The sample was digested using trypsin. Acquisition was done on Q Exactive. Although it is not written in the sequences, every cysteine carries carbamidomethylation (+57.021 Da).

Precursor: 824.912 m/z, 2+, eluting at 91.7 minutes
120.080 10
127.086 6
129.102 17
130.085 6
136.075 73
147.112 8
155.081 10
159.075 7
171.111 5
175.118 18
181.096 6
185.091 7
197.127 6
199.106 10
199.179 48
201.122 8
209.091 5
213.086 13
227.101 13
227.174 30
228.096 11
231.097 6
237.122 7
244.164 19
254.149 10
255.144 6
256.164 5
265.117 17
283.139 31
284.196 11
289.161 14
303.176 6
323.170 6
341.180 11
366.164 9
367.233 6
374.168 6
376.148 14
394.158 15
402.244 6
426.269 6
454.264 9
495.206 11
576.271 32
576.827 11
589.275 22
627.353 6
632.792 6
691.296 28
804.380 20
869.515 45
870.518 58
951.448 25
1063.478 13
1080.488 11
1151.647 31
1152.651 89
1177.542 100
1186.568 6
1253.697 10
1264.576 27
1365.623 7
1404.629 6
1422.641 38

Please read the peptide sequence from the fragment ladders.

Given a precursor m/z of 824.912 and a charge of 2+, the neutral mass equals 1647.809 Da.

y ladder (C-terminus first), start = water + proton (19.018):
y1 175.118: +156.100 = R
y2 289.161: +114.043 = N
y(n) 576.271: +287.110 = maybe T + W; order not shown
y(n) 691.296: +115.025 = D
y(n) 804.380: +113.084 = L/I
y(n) 951.448: +147.068 = F
y(n) 1080.488: +129.040 = E
y(n) 1177.542: +97.054 = P
y(n) 1264.576: +87.034 = S
y(n) 1365.623: +101.047 = T
y(n) 1422.641: +57.018 = G
From: last y ion; to: whole peptide (MH+); difference: 226.18 = a mass that would fit L/I + L/I

b ions in order from the N-terminus, measured from a proton (1.007):
b2 227.174: +226.167 = a mass that would fit L/I + L/I
b3 284.196: +57.022 = G

Partial sequence: (226.167 Da)GTSPEFLD(287.110 Da)NR. Each L may be isoleucine.

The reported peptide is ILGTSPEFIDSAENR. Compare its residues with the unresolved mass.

- IL: calculated 226.168, observed 226.167
- SAE: calculated 287.112, observed 287.110
The peptide's calculated mass is 1647.810 Da.

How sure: 0.99
Fragment assignments:
1177.542  y10
199.179  a2
1422.641  y13
576.271  y5
227.174  b2
691.296  y6
1264.576  y11
951.448  y8
589.275  y10²⁺
804.380  y7
175.118  y1
289.161  y2
227.101  internal-PE
284.196  b3
1080.488  y9
120.080  immonium F
199.106  internal-PE-CO
454.264  b5-H2O
1365.623  y12
159.075  internal-GT
185.091  internal-SP
374.168  internal-PEF
632.792  y11²⁺
367.233  b4-H2O
1404.629  y13-H2O
209.091  internal-PE-H2O
171.111  internal-LG